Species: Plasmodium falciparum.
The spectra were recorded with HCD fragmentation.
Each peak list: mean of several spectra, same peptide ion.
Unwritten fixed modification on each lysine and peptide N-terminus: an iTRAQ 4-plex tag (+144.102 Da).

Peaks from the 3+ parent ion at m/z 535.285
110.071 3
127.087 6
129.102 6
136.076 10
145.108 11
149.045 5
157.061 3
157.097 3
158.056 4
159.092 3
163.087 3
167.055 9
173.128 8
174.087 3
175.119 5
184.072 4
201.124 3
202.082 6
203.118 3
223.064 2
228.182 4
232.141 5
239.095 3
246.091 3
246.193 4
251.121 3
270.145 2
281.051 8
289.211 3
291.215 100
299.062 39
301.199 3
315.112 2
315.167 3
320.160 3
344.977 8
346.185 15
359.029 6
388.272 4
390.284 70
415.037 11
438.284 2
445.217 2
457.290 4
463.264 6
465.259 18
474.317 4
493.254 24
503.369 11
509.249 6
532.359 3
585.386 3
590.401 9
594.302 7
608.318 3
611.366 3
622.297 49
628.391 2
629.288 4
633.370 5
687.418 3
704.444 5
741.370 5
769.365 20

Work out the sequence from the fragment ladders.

Given a precursor m/z of 535.285 and a charge of 3+, the neutral mass equals 1602.833 Da.

Reading from the C-terminal end, the y series starts at water plus a proton (19.018):
y1 291.215: +272.197 = K(+144.10)
y2 390.284: +99.069 = V
y3 503.369: +113.085 = L/I
y4 590.401: +87.032 = S
y5 704.444: +114.043 = N
Step from the last y ion to MH+: 899.40 = a stretch of undetermined residues

The b ions, taken from the N-terminus, build up from a proton (1.007):
b1 232.141: +231.134 = S with the terminal +144.10
b2 346.185: +114.044 = N
b3 493.254: +147.069 = F
b4 622.297: +129.043 = E
b5 769.365: +147.068 = F

Given the precursor mass, the b ion at 769.365 and the y ion at 704.444 break bonds that are 131.04 apart: M

The match is the peptide SNFEFMNSLVK. Its calculated mass is 1602.832 Da. The mass differences alone cannot distinguish L from I.

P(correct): 99%
Fragment matches:
| m/z | ion |
|---|---|
| 145.108 | intact tag |
| 173.128 | internal SL-CO |
| 174.087 | internal NS-CO |
| 184.072 | internal NS-H2O |
| 201.124 | internal SL |
| 202.082 | internal NS |
| 232.141 | b1 |
| 246.091 | internal MN |
| 291.215 | y1 |
| 315.167 | internal NSL |
| 346.185 | b2 |
| 390.284 | y2 |
| 465.259 | a3 |
| 493.254 | b3 |
| 503.369 | y3 |
| 590.401 | y4 |
| 594.302 | a4 |
| 622.297 | b4 |
| 687.418 | y5-NH3 |
| 704.444 | y5 |
| 741.370 | a5 |
| 769.365 | b5 |